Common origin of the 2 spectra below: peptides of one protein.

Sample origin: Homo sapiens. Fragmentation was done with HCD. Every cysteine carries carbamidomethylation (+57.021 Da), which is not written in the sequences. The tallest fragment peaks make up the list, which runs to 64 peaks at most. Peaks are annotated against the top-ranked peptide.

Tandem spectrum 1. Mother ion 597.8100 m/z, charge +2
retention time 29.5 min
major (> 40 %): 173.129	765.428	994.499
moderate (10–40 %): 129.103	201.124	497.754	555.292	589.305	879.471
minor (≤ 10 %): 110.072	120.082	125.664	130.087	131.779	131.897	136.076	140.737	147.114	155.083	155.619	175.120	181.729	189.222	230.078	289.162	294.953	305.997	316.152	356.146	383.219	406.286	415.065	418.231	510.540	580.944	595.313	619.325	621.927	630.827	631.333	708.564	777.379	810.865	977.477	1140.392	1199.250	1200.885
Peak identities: 147.114 [y1]; 418.231 [y4]; 555.292 [y5]; 765.428 [y7]; 383.219 [y7^2]; 879.471 [y8]; 994.499 [y9]; 497.754 [y9^2]; 201.124 [b2]; 316.152 [b3]; 977.477 [b9]; 129.103 [y1-18]; 130.087 [y1-17]; 173.129 [a2]; 589.305 [parent-17^2]; 230.078 [int. DN]; 619.325 [int. PLHEAA]; 110.072 [imm. H]
Candidates, best first:
- SIDNPLHEAAK [confident, 99%]

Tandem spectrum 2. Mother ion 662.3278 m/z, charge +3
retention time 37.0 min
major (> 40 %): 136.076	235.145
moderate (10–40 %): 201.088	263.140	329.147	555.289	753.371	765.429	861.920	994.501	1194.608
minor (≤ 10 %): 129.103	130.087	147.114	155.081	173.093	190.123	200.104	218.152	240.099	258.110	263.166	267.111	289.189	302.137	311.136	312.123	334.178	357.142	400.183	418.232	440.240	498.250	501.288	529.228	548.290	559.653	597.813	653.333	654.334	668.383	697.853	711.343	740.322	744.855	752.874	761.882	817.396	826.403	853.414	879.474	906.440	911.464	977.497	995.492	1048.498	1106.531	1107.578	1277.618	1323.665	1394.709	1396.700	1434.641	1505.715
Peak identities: 147.114 [y1]; 218.152 [y2]; 289.189 [y3]; 418.232 [y4]; 555.289 [y5]; 668.383 [y6]; 765.429 [y7]; 879.474 [y8]; 440.240 [y8^2]; 994.501 [y9]; 1107.578 [y10]; 1194.608 [y11]; 597.813 [y11^2]; 1323.665 [y12]; 1394.709 [y13]; 697.853 [y13^2]; 761.882 [y14^2]; 826.403 [y15^2]; 861.920 [y16^2]; 911.464 [y17^2]; 263.140 [b2]; 334.178 [b3]; 129.103 [y1-18]; 130.087 [y1-17]; 653.333 [y12-18^2]; 752.874 [y14-18^2]; 753.371 [y14-17^2]; 817.396 [y15-18^2]; 853.414 [y16-17^2]; 235.145 [a2]; 173.093 [int. AE-28]; 200.104 [int. QA]; 201.088 [int. AE]; 240.099 [int. EQ-18]; 258.110 [int. EQ]; 267.111 [int. HE]; 311.136 [int. AEQ-18]; 329.147 [int. AEQ]; 400.183 [int. AEQA]; 548.290 [int. PLHEA]; 136.076 [imm. Y]
Candidates, best first:
- YVAEQAESIDNPLHEAAK [confident, 99%]

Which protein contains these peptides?
Osteoclast-stimulating factor 1 (OSTF1, Q92882).

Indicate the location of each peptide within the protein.
YVAEQAESIDNPLHEAAK (65-82), SIDNPLHEAAK (72-82).

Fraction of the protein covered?
The protein has 214 residues and they cover 18 of them (8%).